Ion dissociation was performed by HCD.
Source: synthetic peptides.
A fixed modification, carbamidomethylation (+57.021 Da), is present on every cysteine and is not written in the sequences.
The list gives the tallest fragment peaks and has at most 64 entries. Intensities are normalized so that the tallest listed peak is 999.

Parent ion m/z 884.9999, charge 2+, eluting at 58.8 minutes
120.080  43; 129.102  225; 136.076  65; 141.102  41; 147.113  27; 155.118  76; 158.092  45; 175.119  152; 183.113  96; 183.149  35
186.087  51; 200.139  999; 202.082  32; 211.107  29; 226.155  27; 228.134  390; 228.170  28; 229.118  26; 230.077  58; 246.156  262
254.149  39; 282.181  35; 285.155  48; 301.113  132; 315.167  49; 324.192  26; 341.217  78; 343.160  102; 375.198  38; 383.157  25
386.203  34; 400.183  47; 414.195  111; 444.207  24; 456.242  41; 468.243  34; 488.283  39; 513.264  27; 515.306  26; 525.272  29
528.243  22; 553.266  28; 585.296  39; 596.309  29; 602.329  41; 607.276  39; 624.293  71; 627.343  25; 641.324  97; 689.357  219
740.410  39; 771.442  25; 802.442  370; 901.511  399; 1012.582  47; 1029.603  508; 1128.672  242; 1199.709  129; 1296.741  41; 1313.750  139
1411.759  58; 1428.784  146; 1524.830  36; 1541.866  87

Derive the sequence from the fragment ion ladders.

The neutral mass of the precursor (m/z 884.9999, 2+) is 1767.985 Da.

With water plus a proton (19.018) as the starting point, the y ladder from the C-terminus reads:
y1 175.119: +156.101 = R
y2 246.156: +71.037 = A
y3 375.198: +129.042 = E
y4 488.283: +113.085 = L/I
y5 602.329: +114.046 = N
y6 689.357: +87.028 = S
y7 802.442: +113.085 = L/I
y8 901.511: +99.069 = V
y9 1029.603: +128.092 = K
y10 1128.672: +99.069 = V
y11 1199.709: +71.037 = A
y12 1313.750: +114.041 = N
y13 1428.784: +115.034 = D
y14 1541.866: +113.082 = L/I
Spacing between the final y ion and MH+: 227.13 = a gap that fits A + R, or L/I + N, or Q + V (order open)

b series, read from the N-terminus, starting from a proton (1.007):
b2 228.134: +227.127 = a gap that fits A + R, or L/I + N, or Q + V (order open)
b3 341.217: +113.083 = L/I
b4 456.242: +115.025 = D
b6 641.324: +185.082 = a gap that fits A + N, or G + Q (order open)

Putting the steps together: <gap 227.127>LDNAVKVLSNLEAR. This is not a full sequence. L stands for leucine or isoleucine, which have the same mass.

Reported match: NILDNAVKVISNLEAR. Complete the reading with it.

NI weighs 227.127, for the gap of 227.127.
Calculated mass 1767.984 Da; observed 1767.985 Da.

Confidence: confident
Fragment assignments:
a2 200.139
y9 1029.603
y8 901.511
b2 228.134
y7 802.442
y2 246.156
y10 1128.672
y6 689.357
y1 175.119
y13 1428.784
y12 1313.750
int(DNA) 301.113
y11 1199.709
int(LDNA) 414.195
int(LDN) 343.160
b6 641.324
y14 1541.866
b3 341.217
b6-NH3 624.293
y13-NH3 1411.759
int(DN) 230.077
int(NA) 186.087
int(ISN) 315.167
int(NAV) 285.155
y9-NH3 1012.582
int(DNAV) 400.183
y1-NH3 158.092
b4 456.242
y5 602.329
y5-NH3 585.296
y4 488.283
y3 375.198
y14-NH3 1524.830
int(SN) 202.082
b2-NH3 211.107
int(VK) 228.170
b5-NH3 553.266
y9++ 515.306
int(LD) 229.118
b3-NH3 324.192
y14++ 771.442
int(SNLE) 444.207